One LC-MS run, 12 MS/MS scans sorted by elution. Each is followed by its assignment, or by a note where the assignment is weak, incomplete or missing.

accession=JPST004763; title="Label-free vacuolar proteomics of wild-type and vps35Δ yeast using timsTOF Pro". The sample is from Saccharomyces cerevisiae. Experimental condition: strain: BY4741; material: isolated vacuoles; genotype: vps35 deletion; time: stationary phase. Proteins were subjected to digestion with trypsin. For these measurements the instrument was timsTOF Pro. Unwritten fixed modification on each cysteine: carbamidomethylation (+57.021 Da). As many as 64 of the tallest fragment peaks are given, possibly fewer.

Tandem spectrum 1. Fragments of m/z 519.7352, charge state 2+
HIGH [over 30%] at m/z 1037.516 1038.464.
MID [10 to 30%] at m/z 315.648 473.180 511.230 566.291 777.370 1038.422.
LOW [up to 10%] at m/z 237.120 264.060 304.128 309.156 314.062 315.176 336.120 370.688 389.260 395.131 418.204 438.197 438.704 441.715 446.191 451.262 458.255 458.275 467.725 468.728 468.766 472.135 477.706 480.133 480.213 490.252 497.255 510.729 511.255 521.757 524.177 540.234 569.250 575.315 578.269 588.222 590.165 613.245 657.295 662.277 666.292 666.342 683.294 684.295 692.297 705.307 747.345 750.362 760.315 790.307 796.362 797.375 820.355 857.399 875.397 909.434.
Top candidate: YGDHFSNAK
Conf.: 90%
Other candidates: none in contention
Mass error: -0.8 ppm
Observed mass: 1037.456 Da
Fragment assignments: b(3) = 336.120, y(8)^2 = 438.197, b(4) = 473.180, p-H2O^2 = 510.729, p-NH3^2 = 511.230, y(5) = 566.291, y(8)-H2O = 857.399, y(8) = 875.397, p = 1038.464

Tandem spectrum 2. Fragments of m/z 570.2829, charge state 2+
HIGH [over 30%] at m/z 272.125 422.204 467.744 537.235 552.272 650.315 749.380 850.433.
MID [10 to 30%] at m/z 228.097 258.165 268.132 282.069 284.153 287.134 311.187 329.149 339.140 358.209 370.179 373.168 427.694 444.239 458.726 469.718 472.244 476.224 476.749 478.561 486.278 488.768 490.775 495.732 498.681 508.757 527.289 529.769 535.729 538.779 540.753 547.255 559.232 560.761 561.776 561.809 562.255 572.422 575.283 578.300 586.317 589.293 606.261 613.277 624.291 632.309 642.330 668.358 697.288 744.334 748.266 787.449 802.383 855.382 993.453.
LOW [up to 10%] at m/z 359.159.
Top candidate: STTTVLDM(ox)QK
Conf.: 99%
Other candidates: none in contention
Mass error: -2.4 ppm
Observed mass: 1138.551 Da
Fragment assignments: b(3)-H2O = 272.125, y(3)-CH4SO = 358.209, b(4)-H2O = 373.168, y(3) = 422.204, b(5)-H2O = 472.244, y(4) = 537.235, p-NH3^2 = 561.776, y(5)-CH4SO = 586.317, y(5)-H2O = 632.309, y(5) = 650.315, y(6) = 749.380, y(7) = 850.433, b(9) = 993.453

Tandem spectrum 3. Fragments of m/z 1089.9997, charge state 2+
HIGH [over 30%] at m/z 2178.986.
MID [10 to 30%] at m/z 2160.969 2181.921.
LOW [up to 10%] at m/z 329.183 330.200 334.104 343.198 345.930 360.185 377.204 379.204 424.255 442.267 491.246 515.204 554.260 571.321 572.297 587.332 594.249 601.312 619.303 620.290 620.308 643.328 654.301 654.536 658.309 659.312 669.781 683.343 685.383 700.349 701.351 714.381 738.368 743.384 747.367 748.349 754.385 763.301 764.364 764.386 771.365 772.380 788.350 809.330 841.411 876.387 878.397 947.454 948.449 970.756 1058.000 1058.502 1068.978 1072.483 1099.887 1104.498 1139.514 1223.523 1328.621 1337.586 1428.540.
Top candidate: GAITVEEAANM(ox)EAEQQNETK
Conf.: 90%
Other candidates: none in contention
Mass error: +4.7 ppm
Observed mass: 2177.985 Da
Fragment assignments: b(4) = 343.198, y(3) = 377.204, b(5)-H2O = 424.255, b(5) = 442.267, y(4) = 491.246, y(5) = 619.303, b(7) = 700.349, y(6) = 747.367, y(8) = 947.454, y(8) M+1 = 948.449, p-CH4SO^2 = 1058.000, p-CH4SO^2 M+1 = 1058.502, y(10) = 1223.523, p = 2178.986

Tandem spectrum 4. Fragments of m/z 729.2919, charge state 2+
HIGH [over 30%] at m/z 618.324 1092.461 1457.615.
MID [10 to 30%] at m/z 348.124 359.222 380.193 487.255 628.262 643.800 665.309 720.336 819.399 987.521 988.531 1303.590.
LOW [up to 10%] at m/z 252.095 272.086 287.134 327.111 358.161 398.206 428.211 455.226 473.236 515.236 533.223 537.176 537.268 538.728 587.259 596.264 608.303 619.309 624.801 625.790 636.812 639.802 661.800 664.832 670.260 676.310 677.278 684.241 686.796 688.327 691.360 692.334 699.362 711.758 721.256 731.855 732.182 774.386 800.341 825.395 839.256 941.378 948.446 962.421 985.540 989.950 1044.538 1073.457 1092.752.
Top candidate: DSYPSCGM(ox)NWPK
Conf.: 60%
Other candidates: another sequence or form (prob. 40%)
Observed mass: 1456.569 Da
Fragment assignments: b(3)-H2O = 348.124, y(10)-CH4SO^2 = 596.264, y(10)^2 = 628.262, y(9) = 1092.461

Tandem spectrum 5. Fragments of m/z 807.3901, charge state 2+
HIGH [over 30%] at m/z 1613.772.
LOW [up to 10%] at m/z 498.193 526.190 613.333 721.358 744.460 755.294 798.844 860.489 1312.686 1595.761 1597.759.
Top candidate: GDESHTQDLLNSAVK
Conf.: 90%
Other candidates: none in contention
Mass error: -2.2 ppm
Observed mass: 1612.766 Da
Fragment assignments: a(5) = 498.193, b(5) = 526.190, y(11)^2 = 613.333, y(7) = 744.460, b(7) = 755.294, y(12) = 1312.686, p = 1613.772

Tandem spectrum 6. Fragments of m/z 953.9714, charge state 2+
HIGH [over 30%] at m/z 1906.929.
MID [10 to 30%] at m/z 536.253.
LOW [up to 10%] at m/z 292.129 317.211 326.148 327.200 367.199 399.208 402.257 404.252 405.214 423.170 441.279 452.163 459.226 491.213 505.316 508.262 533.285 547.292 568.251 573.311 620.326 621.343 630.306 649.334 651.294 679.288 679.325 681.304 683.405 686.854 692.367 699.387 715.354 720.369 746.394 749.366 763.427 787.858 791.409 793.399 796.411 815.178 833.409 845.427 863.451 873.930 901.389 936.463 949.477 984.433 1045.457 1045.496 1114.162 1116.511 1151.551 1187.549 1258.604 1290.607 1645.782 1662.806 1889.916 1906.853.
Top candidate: IMQYIAAASNSHSESIGK
Conf.: 99%
Other candidates: none in contention
Mass error: +1.5 ppm
Observed mass: 1905.928 Da
Fragment assignments: int. IAAA = 327.200, y(4) = 404.252, int. QYI = 405.214, int. MQY = 423.170, y(5) = 533.285, b(4) = 536.253, y(6) = 620.326, a(5) = 621.343, b(5) = 649.334, b(13)-NH3^2 = 679.325, b(6) = 720.369, b(7) = 791.409, b(8)-NH3 = 845.427, b(9) = 949.477, y(10) = 1045.496, y(11) = 1116.511, y(12) = 1187.549, y(13) = 1258.604, y(16)-NH3 = 1645.782, y(16) = 1662.806, p = 1906.929

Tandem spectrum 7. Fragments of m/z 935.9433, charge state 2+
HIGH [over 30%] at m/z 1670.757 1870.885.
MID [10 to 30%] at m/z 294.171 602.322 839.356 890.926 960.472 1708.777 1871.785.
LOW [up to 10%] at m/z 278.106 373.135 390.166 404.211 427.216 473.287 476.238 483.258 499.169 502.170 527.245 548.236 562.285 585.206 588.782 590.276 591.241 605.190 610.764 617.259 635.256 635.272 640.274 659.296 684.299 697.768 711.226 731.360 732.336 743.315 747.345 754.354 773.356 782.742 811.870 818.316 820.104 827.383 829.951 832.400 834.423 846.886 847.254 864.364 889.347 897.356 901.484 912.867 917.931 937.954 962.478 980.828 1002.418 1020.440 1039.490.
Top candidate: SLPEYSAYQTEEGIQR
Conf.: 99%
Other candidates: none in contention
Mass error: -1.3 ppm
Observed mass: 1869.872 Da
Fragment assignments: int. PEY = 390.166, b(4) = 427.216, y(4) = 473.287, int. PEYSA = 548.236, a(5) = 562.285, y(10)-H2O^2 = 588.782, b(5) = 590.276, y(5) = 602.322, b(6)-H2O = 659.296, y(6) = 731.360, y(14)-NH3^2 = 827.383, y(7) = 832.400, y(8) = 960.472, b(9) = 1039.490, y(14) = 1670.757

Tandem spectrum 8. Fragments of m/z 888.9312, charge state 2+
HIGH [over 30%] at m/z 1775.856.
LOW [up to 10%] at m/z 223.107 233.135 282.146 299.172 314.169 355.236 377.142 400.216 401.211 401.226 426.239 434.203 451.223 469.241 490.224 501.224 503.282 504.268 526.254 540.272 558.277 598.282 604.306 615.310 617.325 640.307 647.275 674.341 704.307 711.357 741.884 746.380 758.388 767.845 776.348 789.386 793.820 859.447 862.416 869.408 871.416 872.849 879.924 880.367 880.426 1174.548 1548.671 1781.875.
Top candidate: QAVTSAGSGCIAALDAER
Conf.: 90%
Other candidates: none in contention
Mass error: +0.4 ppm
Observed mass: 1775.848 Da
Fragment assignments: b(3)-NH3 = 282.146, b(3) = 299.172, b(4) = 400.216, b(5)-H2O = 469.241, y(4) = 490.224, b(6)-H2O = 540.272, b(7)-NH3 = 598.282, b(7) = 615.310, y(6) = 674.341, y(16)^2 = 789.386, p-H2O^2 = 879.924, p-NH3^2 = 880.426, b(13) = 1174.548

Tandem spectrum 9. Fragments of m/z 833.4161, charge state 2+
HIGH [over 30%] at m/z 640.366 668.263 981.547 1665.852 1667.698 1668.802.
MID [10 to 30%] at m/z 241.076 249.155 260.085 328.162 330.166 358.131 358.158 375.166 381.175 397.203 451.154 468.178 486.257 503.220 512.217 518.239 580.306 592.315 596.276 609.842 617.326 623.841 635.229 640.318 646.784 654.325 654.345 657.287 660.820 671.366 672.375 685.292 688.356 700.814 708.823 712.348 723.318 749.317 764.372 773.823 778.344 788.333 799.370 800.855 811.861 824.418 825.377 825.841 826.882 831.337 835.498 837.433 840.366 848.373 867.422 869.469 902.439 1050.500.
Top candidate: NDQQQAPLMPPADIK
Conf.: 60%
Other candidates: another sequence or form (prob. 40%)
Observed mass: 1664.818 Da
Fragment assignments: b(3) = 358.131, b(4)-H2O = 468.178, y(6) = 640.366, b(6)-NH3 = 668.263, b(6) = 685.292, p-H2O^2 = 824.418, y(9) = 981.547

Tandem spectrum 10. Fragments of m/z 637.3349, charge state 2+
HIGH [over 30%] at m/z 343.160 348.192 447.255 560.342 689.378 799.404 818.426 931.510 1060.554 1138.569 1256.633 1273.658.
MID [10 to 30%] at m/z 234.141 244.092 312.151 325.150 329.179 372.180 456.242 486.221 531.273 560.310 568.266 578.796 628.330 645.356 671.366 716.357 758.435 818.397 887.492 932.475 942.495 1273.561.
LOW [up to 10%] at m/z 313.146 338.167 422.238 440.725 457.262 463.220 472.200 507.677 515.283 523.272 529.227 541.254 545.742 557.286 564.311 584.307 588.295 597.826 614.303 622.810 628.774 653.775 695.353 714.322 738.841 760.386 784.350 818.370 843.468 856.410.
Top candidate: VNELEELVNSK
Conf.: 99%
Other candidates: none in contention
Mass error: -0.7 ppm
Observed mass: 1272.655 Da
Fragment assignments: y(2) = 234.141, int. NE = 244.092, b(3)-H2O = 325.150, b(3) = 343.160, y(3) = 348.192, y(4) = 447.255, b(4) = 456.242, y(8)-H2O^2 = 457.262, int. NELE = 486.221, y(5) = 560.342, b(5)-NH3 = 568.266, y(10)-H2O^2 = 578.796, p-H2O^2 = 628.330, y(6)-H2O = 671.366, y(6) = 689.378, b(6) = 714.322, y(7) = 818.426, y(8) = 931.510, y(9) = 1060.554, p = 1273.658

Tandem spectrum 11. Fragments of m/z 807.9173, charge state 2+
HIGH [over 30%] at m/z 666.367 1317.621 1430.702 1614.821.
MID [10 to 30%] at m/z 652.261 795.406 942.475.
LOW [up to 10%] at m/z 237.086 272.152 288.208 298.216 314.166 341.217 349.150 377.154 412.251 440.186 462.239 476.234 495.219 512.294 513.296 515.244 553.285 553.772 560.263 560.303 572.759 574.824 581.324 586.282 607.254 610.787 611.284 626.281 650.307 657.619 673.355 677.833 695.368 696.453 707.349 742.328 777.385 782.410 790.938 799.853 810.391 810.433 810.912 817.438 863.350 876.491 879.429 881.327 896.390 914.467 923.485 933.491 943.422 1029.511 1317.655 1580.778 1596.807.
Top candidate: AILPDYFEPGSHIR
Conf.: 99%
Other candidates: none in contention
Mass error: -0.1 ppm
Observed mass: 1613.820 Da
Fragment assignments: b(3) = 298.216, y(4) = 512.294, y(10)^2 = 610.787, y(10)^2 M+1 = 611.284, y(11)-H2O^2 = 650.307, int. PDYFE = 652.261, y(6) = 666.367, b(6) = 673.355, y(12)-NH3^2 = 707.349, y(7) = 795.406, y(8) = 942.475, y(11) = 1317.621, y(12) = 1430.702, p = 1614.821

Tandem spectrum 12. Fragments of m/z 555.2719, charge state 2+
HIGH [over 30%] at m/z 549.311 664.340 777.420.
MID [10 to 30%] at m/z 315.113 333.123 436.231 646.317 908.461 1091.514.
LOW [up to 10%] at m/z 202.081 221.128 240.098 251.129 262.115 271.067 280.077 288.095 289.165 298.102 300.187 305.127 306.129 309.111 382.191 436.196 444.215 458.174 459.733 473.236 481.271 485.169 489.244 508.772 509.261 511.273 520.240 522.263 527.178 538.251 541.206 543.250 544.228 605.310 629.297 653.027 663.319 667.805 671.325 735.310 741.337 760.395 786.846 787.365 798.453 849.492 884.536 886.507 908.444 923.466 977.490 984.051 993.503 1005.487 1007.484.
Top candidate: NSMLDIFNR
Conf.: 99%
Other candidates: none in contention
Mass error: -3.9 ppm
Observed mass: 1108.529 Da
Fragment assignments: b(2) = 202.081, y(2) = 289.165, a(3) = 305.127, b(3)-H2O = 315.113, b(3) = 333.123, y(3) = 436.231, y(8)-H2O^2 = 489.244, y(4) = 549.311, y(5) = 664.340, y(6)-NH3 = 760.395, y(6) = 777.420, y(7) = 908.461, y(8)-H2O = 977.490